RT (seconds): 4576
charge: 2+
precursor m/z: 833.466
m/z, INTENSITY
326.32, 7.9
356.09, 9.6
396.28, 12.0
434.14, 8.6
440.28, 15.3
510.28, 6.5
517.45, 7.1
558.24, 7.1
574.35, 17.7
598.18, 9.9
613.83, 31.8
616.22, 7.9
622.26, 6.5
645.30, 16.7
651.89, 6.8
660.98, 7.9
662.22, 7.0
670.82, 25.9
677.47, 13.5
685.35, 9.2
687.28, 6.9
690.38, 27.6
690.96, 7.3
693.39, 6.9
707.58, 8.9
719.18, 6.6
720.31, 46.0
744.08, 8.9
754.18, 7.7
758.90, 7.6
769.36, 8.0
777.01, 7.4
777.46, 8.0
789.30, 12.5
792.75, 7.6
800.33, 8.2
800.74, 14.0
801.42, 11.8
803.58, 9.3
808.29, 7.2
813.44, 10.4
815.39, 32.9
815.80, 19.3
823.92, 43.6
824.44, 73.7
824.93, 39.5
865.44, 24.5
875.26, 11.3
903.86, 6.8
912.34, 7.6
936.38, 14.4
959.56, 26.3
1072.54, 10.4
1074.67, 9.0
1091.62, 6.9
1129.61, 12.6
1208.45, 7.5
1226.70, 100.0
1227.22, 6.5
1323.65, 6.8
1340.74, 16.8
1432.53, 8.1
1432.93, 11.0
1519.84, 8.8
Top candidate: LLVNPGLKPGGWAESK, confident, 99%
Modifications: none
Formula: C77H124N20O21
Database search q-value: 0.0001
From protein: Enoyl reductase (ER) domain-containing protein (AB1Y20_017177, A0AB34ICU7)
Location: 299-314
Species: Prymnesium parvum
Annotated peaks: 1226.70 y12; 824.44 prec-H2O²⁺; 720.31 y14²⁺; 613.83 y12²⁺; 690.38 b7-NH3; 959.56 y9; 670.82 y13²⁺; 1340.74 y13; 440.28 b4; 677.47 y6; 1129.61 y11; 1432.93 b14; 813.44 y8-H2O; 1072.54 y10; 707.58 b7; 1519.84 b15; 434.14 y4; 326.32 b3; 777.01 y15²⁺; 1323.65 y13-NH3

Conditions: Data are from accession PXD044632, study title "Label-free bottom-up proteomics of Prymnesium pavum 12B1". Organism of origin: Prymnesium parvum. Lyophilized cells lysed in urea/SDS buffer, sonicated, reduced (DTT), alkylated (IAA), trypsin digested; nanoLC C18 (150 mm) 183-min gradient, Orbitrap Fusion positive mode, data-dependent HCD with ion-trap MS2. The sample: strain: 12B1; material: lyophilized cell pellet; extract: tryptic peptides (urea/SDS lysate). Digested with trypsin. Acquired on Orbitrap Fusion with CID. Fragment masses are of low resolution, good to about 0.5 m/z.